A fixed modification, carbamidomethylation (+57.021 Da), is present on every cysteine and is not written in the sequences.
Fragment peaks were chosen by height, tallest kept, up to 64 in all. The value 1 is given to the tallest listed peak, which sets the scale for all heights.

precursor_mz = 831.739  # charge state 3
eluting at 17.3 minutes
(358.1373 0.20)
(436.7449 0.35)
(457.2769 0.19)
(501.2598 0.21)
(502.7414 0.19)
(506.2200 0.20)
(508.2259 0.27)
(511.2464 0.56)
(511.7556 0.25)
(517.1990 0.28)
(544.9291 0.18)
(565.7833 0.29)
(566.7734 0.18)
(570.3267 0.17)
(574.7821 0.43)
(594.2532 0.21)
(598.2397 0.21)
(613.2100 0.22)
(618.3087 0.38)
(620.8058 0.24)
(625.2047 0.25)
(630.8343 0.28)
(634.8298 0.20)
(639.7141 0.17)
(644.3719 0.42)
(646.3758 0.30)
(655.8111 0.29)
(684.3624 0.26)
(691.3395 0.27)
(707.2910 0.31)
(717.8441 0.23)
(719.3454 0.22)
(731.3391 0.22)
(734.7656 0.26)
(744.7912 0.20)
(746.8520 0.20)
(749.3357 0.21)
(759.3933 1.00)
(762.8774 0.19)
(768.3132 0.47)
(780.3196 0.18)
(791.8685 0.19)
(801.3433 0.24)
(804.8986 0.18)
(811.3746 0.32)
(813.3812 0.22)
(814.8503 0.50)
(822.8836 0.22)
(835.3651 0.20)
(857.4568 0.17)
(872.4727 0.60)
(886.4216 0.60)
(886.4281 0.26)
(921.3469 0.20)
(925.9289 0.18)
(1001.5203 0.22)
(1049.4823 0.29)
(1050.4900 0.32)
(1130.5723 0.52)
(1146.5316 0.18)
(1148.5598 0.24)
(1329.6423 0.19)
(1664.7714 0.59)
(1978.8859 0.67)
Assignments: y5 (644.3719) | y6 (759.3933) | y7 (872.4727) | y7++ (436.7449) | y8 (1001.5203) | y8++ (501.2598) | y9 (1130.5723) | y9++ (565.7833) | b5 (570.3267) | b6 (684.3624) | b8 (886.4281) | b9 (1049.4823) | b10 (1148.5598) | b10++ (574.7821) | b11++ (618.3087) | b13++ (746.8520) | b14++ (811.3746) | b17 (1978.8859) | y10-H2O++ (620.8058) | b9 iso1 (1050.4900)
Possible sequences:
#1 KLQEANSDYVSQEEIDELVQR, 0.99
Modified residues: none
Molecular formula: C105H169N29O41
Theoretical neutral mass: 2492.2031 Da
Bonds covered: 12 of 20
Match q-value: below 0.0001
Protein: GTP-binding protein RHO5 (RHO5, P53879)
Residues: 169-189
Neutral mass: 2492.195 Da
Stretches of unproven order: K1-A5, S7-D8, L18-R21

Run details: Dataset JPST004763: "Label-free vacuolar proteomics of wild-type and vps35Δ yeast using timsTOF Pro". The sample was sourced from Saccharomyces cerevisiae. Protease for the digest: trypsin. Note that the instrument was timsTOF Pro.